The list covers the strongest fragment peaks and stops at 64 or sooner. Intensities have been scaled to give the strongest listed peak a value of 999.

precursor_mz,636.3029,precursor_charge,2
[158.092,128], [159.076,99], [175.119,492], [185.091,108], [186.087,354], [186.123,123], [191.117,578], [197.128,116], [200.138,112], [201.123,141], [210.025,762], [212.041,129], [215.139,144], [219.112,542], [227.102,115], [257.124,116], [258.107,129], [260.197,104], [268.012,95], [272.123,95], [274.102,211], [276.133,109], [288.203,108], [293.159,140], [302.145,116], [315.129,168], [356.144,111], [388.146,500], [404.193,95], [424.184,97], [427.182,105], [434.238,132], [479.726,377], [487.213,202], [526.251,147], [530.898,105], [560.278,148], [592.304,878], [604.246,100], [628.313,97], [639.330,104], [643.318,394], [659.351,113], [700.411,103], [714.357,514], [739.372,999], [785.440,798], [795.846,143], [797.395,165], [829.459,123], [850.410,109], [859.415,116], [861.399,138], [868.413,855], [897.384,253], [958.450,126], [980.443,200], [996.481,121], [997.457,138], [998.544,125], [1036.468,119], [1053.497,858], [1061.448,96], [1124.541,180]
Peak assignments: 175.119 y1 +R; 434.238 y4 +TTG; 592.304 y6 +GT; 739.372 y7 +F; 868.413 y8 +E; 996.481 y9 +Q; 1053.497 y10 +G; 1124.541 y11 +A; 219.112 b2 +FA; 276.133 b3 +G; 404.193 b4 +Q; 158.092 y1-NH3; 850.410 y8-H2O; 1036.468 y10-NH3; 191.117 a2; 159.076 GT internal; 186.087 GQ internal; 257.124 AGQ internal; 258.107 QE internal; 315.129 GQE internal
Plausible peptides:
1) FAGQEFGTTTGR (firm, 99%)
Matched intensity: 46%
Stretches of unproven order: G7-T8, T9-G11

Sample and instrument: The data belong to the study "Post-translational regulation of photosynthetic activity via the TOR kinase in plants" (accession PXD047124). This one is from Nicotiana benthamiana. Conditions of this sample: material: leaf; treatment: biotin labelling; time: 30 min; extract: streptavidin enrichment of biotinylated proteins. Proteolysis was carried out with trypsin. Setup: Q Exactive, HCD.